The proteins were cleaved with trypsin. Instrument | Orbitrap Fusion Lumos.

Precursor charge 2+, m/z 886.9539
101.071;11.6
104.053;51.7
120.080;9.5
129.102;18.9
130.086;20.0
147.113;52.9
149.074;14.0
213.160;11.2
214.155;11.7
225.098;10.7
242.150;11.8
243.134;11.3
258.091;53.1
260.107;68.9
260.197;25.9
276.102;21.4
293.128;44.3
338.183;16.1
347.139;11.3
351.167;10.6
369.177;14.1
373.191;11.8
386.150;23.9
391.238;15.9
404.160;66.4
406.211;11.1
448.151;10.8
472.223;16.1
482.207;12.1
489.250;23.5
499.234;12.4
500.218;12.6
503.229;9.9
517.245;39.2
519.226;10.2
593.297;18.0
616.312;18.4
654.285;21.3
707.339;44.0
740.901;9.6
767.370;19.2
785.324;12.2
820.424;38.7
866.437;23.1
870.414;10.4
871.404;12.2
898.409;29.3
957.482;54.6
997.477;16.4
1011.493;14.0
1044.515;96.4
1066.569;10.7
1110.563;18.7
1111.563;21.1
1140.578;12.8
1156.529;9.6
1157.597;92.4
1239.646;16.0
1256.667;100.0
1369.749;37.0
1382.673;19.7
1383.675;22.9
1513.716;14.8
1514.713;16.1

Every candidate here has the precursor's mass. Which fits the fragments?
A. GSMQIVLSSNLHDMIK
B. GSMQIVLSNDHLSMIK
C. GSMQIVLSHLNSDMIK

GSMQIVLSHLNSDMIK, choice C. The counts of b and y ions that match are 14 for A, 14 for B and 18 for C.

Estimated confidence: near certain, 99%
Identified fragments: 101.071 = imm(Q), 104.053 = imm(M), 129.102 = y1-18, 130.086 = y1-17, 147.113 = y1, 213.160 = int(IV), 214.155 = int(QI-28), 225.098 = int(SH), 242.150 = int(QI), 258.091 = b3-18, 260.107 = int(MQ), 260.197 = y2, 276.102 = b3, 338.183 = int(LSH), 347.139 = int(SMQ), 373.191 = int(MQI), 386.150 = b4-18, 391.238 = y3, 404.160 = b4, 448.151 = int(NSDM), 489.250 = a5, 499.234 = b5-18, 500.218 = b5-17, 517.245 = b5, 593.297 = y5, 616.312 = b6, 707.339 = y6, 740.901 = y13-17^2, 820.424 = y7, 957.482 = y8, 1044.515 = y9, 1066.569 = b10, 1140.578 = y10-17, 1157.597 = y10, 1239.646 = y11-17, 1256.667 = y11, 1369.749 = y12, 1382.673 = b13, 1383.675 = b13 iso1, 1513.716 = b14, 1514.713 = b14 iso1